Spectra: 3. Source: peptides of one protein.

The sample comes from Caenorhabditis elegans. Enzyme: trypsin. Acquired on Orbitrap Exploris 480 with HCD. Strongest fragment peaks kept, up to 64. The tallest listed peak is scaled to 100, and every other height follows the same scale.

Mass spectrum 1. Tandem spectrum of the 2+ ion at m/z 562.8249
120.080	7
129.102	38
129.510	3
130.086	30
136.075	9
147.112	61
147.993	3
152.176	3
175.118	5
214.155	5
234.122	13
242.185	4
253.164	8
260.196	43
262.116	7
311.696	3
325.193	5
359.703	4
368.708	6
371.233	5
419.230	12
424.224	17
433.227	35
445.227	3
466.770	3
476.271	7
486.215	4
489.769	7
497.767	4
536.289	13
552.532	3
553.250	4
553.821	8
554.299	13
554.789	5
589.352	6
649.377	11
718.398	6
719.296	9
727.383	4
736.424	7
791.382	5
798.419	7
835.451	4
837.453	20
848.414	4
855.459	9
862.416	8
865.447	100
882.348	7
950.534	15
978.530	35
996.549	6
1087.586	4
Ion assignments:
m/z 147.112: y1 +K
m/z 260.196: y2 +L
m/z 476.271: y4 +SE
m/z 589.352: y5 +I
m/z 718.398: y6 +E
m/z 359.703: y6^2+
m/z 855.459: y7 +H
m/z 536.289: b4
m/z 649.377: b5 +I
m/z 325.193: b5^2+
m/z 736.424: b6 +S
m/z 368.708: b6^2+
m/z 865.447: b7 +E
m/z 433.227: b7^2+
m/z 978.530: b8 +L
m/z 489.769: b8^2+
m/z 129.102: y1-H2O
m/z 130.086: y1-NH3
m/z 242.185: y2-H2O
m/z 371.233: y3-H2O
m/z 837.453: y7-H2O
m/z 419.230: y7-H2O^2+
m/z 497.767: y8-NH3^2+
m/z 253.164: b2-NH3
m/z 848.414: b7-NH3
m/z 424.224: b7-H2O^2+
m/z 950.534: a8
m/z 553.821: parent-H2O^2+
Candidates, best first:
#1 LRHEISELK: very strong, 99%

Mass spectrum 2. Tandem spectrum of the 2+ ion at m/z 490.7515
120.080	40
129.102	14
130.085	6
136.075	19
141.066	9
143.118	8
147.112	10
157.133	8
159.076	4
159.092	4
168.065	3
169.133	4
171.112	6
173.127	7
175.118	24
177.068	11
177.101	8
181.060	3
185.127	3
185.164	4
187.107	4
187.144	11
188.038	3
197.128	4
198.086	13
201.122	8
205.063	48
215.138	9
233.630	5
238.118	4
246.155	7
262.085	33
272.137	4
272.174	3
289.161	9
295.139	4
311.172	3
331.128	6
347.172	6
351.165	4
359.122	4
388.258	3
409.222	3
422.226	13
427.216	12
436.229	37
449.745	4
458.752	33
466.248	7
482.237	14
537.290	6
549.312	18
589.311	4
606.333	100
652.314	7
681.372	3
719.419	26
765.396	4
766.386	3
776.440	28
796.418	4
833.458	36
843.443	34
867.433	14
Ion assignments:
m/z 175.118: y1 +R
m/z 289.161: y2 +N
m/z 436.229: y3 +F
m/z 549.312: y4 +L
m/z 606.333: y5 +G
m/z 719.419: y6 +L
m/z 776.440: y7 +G
m/z 833.458: y8 +G
m/z 205.063: b2 +M[Oxidation]G
m/z 262.085: b3 +G
m/z 272.137: y2-NH3
m/z 589.311: y5-NH3
m/z 141.066: b2-CH4SO
m/z 198.086: b3-CH4SO
m/z 311.172: b4-CH4SO
m/z 177.068: a2
m/z 458.752: parent-CH4SO^2+
m/z 482.237: parent-NH3^2+
m/z 143.118: int GL-CO
m/z 171.112: int GL
m/z 120.080: imm(F)
Candidates, best first:
#1 M[Oxidation]GGLGLFNR: very strong, 99%

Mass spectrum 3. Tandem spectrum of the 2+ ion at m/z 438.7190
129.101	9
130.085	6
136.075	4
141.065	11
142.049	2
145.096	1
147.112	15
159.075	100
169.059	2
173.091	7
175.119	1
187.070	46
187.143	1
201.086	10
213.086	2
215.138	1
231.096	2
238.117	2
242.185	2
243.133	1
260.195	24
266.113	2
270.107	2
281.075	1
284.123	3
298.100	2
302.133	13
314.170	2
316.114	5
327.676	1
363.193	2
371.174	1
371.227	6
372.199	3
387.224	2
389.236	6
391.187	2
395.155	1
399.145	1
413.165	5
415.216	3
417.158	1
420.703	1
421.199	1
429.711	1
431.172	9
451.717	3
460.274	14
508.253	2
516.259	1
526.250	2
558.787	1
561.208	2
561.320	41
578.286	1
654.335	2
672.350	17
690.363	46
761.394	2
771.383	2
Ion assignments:
m/z 147.112: y1 +K
m/z 260.195: y2 +I
m/z 389.236: y3 +E
m/z 460.274: y4 +A
m/z 561.320: y5 +T
m/z 690.363: y6 +E
m/z 761.394: y7 +A
m/z 187.070: b2 +DA
m/z 316.114: b3 +E
m/z 417.158: b4 +T
m/z 129.101: y1-H2O
m/z 130.085: y1-NH3
m/z 242.185: y2-H2O
m/z 371.227: y3-H2O
m/z 672.350: y6-H2O
m/z 372.199: y7-H2O^2+
m/z 169.059: b2-H2O
m/z 298.100: b3-H2O
m/z 399.145: b4-H2O
m/z 159.075: a2
m/z 429.711: parent-H2O^2+
m/z 145.096: int TA-CO
m/z 173.091: int TA
m/z 201.086: int AE
m/z 213.086: int ET-H2O
m/z 215.138: int EI-CO
m/z 231.096: int ET
m/z 243.133: int EI
m/z 284.123: int AET-H2O
m/z 302.133: int AET
m/z 314.170: int AEI
m/z 415.216: int TAEI
m/z 431.172: int ETAE
Candidates, best first:
#1 DAETAEIK: very strong, 99%

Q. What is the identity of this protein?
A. Septin (unc-59, Q9U334).

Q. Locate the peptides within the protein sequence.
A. DAETAEIK (214-221), LRHEISELK (392-400), MGGLGLFNR (450-458).

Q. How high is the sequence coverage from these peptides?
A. 26 of its 459 residues (6%).